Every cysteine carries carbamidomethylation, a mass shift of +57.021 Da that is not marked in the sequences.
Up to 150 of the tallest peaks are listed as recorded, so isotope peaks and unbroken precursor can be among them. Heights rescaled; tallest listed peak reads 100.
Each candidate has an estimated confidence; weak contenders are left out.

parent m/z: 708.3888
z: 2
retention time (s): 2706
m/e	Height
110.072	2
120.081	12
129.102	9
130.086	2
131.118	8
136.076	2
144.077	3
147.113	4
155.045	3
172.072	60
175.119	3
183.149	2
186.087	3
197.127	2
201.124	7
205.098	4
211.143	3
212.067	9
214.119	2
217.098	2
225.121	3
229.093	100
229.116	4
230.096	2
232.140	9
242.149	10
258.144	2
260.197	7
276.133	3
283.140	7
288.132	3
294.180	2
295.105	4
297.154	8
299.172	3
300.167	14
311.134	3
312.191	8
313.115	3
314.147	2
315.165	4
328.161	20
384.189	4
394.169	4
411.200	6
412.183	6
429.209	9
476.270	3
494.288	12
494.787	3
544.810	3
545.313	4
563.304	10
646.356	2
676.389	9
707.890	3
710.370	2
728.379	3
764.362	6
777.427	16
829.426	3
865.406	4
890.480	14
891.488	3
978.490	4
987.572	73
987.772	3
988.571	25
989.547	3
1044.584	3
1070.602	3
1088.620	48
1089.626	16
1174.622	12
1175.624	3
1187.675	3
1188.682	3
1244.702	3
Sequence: LQGQVLMTVVDGR (confidence 90%)
Modifications: none
Chemical formula: C60H106N18O19S
Precursor mass error: +2.0 ppm
Matched intensity: 12%
Bonds covered: 8 of 12
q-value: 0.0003
Taxon: Caulobacter vibrioides
Measured neutral mass: 1414.763 Da
Residues whose order the peaks leave open: L1-Q2, L6-M7, V9-D11
Peak labels: 890.480 = y8, 1174.622 = y11, 242.149 = b2, 429.209 = y4-17, 232.140 = y2, 545.313 = y5, 315.165 = y6-17^2+, 891.488 = y8 isotope, 989.547 = y9, 225.121 = b2-17, 299.172 = b3, 1175.624 = y11 isotope, 175.119 = y1, 646.356 = y6

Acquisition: The origin of the sample is Caulobacter vibrioides. Sample details: strain: NA1000 derivative; material: cells; extract: anti-FLAG co-immunoprecipitation after formaldehyde crosslinking. The proteins underwent trypsin digestion. Which instrument and fragmentation? Q Exactive Plus and HCD.